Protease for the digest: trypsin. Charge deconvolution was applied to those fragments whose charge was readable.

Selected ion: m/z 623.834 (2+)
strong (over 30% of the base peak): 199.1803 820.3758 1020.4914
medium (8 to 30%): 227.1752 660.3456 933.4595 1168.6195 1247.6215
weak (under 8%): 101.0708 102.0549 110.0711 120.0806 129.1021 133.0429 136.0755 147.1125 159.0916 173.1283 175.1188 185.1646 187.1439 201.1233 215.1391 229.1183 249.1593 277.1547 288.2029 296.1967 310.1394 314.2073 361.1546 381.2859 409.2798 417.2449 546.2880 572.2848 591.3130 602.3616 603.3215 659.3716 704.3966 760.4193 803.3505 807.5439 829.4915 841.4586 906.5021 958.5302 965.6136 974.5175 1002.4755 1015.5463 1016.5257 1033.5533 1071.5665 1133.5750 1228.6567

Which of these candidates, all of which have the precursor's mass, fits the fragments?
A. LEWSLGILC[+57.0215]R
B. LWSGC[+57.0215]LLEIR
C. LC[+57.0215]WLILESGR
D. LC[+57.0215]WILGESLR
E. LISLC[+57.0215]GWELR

It's E: LISLC[+57.0215]GWELR.

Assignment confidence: almost certain, 99%
Peak annotations: 102.0549 immonium E, 133.0429 immonium C(cam), 159.0916 immonium W, 173.1283 internal IS-CO, 175.1188 y1, 199.1803 a2, 201.1233 internal IS, 227.1752 b2, 288.2029 y2, 296.1967 b3-H2O, 314.2073 b3, 361.1546 internal SLC[+57.0215], 409.2798 b4-H2O, 417.2449 y3, 603.3215 y4, 660.3456 y5, 803.3505 y6-NH3, 820.3758 y6, 933.4595 y7, 1002.4755 y8-H2O, 1020.4914 y8, 1133.5750 y9